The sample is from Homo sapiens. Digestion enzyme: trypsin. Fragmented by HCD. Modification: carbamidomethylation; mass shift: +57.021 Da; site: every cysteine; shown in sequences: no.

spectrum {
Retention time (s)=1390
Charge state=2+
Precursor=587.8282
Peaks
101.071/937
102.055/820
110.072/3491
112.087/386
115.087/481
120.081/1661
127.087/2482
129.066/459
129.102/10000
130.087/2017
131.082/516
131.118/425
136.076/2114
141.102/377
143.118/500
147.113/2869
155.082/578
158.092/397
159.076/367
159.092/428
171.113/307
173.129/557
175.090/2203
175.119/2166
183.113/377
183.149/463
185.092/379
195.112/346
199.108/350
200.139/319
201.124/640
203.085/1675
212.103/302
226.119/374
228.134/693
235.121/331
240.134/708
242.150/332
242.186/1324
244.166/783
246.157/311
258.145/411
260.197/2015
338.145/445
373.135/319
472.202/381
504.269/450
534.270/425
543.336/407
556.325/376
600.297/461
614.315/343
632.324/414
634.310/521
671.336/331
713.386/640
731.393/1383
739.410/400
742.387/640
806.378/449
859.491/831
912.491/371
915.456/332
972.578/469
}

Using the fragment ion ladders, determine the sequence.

The precursor ion at m/z 587.8282 carries charge 2+, so its neutral mass is 1173.642 Da.

With water plus a proton (19.018) as the starting point, the y ladder from the C-terminus reads:
y1 147.113: +128.095 = K
y2 260.197: +113.084 = L/I
y4 504.269: +244.072 = a gap consistent with D + E, or M(+15.99) + P
y5 632.324: +128.055 = Q
y6 731.393: +99.069 = V
y7 859.491: +128.098 = K
y8 972.578: +113.087 = L/I
Last y ion to whole peptide (MH+): 202.07 = a gap consistent with A + M, or D + S

Series: b; read from: N-terminus; start: a proton (1.007):
b2 203.085: +202.078 = a gap consistent with A + M, or D + S, or T + T
b? 543.336: +340.251 = a stretch that the mass alone does not identify
b? 915.456: +372.120 = a stretch that the mass alone does not identify
What is left from the last b ion to MH+ less water: 241.18 = a gap consistent with K + L/I

That gives {202.078}LKVQ{244.072}LK; these steps do not settle the rest. L is written for L/I.

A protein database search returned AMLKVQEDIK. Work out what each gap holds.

AM accounts for the 202.078 gap (calc. 202.078).
ED accounts for the 244.072 gap (calc. 244.070).
The whole peptide comes to 1173.643 Da, against 1173.642 measured.

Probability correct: 0.99
Assigned peaks:
101.071 immonium Q
102.055 immonium E
129.102 y1-H2O
130.087 y1-NH3
147.113 y1
175.090 a2
203.085 b2
242.186 y2-H2O
260.197 y2
373.135 int. QED
472.202 int. VQED
504.269 y4
543.336 b5
614.315 y5-H2O
632.324 y5
713.386 y6-H2O
731.393 y6
859.491 y7
915.456 b8
972.578 y8